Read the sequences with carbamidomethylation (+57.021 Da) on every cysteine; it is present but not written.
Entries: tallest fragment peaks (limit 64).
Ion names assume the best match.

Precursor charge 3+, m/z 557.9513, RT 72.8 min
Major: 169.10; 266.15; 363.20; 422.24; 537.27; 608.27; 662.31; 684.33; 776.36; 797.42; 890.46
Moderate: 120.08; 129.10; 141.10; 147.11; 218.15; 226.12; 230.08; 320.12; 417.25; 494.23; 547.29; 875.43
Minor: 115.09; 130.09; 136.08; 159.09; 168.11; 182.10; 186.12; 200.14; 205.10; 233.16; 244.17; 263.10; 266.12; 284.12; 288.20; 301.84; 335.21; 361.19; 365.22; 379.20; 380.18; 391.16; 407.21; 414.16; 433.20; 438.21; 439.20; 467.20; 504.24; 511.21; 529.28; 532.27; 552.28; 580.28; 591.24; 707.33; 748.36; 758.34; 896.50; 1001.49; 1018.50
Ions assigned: y6 at 797.42; b7 at 776.36; immonium F at 120.08; b8 at 875.43; y1-H2O at 129.10; y1 at 147.11; y7 at 896.50; immonium Y at 136.08; b7-H2O at 758.34; precursor-NH3 3+ at 552.28; y1-NH3 at 130.09; a7 at 748.36
Candidate peptides: {"QFVAENSVVEYMKK": 0.60, "none of these": 0.40}

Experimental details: Derived from Sordaria macrospora. Recorded for this sample: strain: R19027 (wild type); genotype: wild type; genome: PRJNA391581; material: mycelium; time: 7 days; medium: BMM liquid medium; method: trypsin digestion, pH 8. Proteolysis: trypsin.